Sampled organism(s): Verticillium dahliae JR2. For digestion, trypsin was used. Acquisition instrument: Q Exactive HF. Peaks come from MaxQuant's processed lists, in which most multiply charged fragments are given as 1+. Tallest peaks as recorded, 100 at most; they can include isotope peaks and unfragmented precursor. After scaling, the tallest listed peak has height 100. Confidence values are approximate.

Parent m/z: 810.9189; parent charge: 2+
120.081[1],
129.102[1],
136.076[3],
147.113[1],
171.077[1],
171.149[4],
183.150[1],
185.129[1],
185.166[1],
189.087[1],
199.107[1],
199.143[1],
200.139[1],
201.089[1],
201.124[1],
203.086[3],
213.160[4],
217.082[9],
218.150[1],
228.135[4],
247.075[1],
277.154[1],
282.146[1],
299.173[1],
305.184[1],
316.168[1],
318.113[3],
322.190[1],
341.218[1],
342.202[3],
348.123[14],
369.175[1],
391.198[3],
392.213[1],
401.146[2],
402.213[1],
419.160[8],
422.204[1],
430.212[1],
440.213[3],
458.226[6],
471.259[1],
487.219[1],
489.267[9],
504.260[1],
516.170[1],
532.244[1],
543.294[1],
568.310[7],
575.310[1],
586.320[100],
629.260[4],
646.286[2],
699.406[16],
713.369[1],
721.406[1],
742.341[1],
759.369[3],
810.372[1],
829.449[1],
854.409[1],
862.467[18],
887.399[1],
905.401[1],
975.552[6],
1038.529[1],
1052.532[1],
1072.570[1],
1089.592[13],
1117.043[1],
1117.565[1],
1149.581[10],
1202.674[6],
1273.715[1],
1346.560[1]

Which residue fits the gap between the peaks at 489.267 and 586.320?
A difference of 97.053 is observed; it matches proline (P), residue mass 97.053.

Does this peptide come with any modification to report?
Nope.

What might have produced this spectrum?
TDMALNLYLPPSSAK, probability 99%

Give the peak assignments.
y1+	147.11
y2+	218.15
y3+	305.18
y4+	392.21
y5+	489.27
y6+	586.32
y7+	699.41
y8+	862.47
y9+	975.55
y10+	1089.59
y11+	1202.67
y12+	1273.72
b2+	217.08
b3+	348.12
b4+	419.16
b5+	532.24
b6+	646.29
b7+	759.37
y1-H2O+	129.10
y2-H2O+	200.14
y2-NH3+	201.12
y5-H2O+	471.26
y6-H2O+	568.31
y10-NH3+	1072.57
b4-H2O+	401.15
b6-NH3+	629.26
b7-NH3+	742.34
b8-NH3+	905.40
a2+	189.09
internal AL	185.13
internal MA	203.09
internal LN	228.14
internal DM	247.08
internal LY	277.15
internal PPS	282.15
internal ALN	299.17
internal MAL	316.17
internal DMA	318.11
internal LNL	341.22
internal PPSS	369.18
internal NLY	391.20
internal MALN	430.21
internal PPSSA	440.21
Imm-Y	136.08

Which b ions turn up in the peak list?
b2, b3, b4, b5, b6 and b7.

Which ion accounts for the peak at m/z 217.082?
The signal at m/z 217.082 is annotated b2+: the first 2 residues (TD), charge 1+.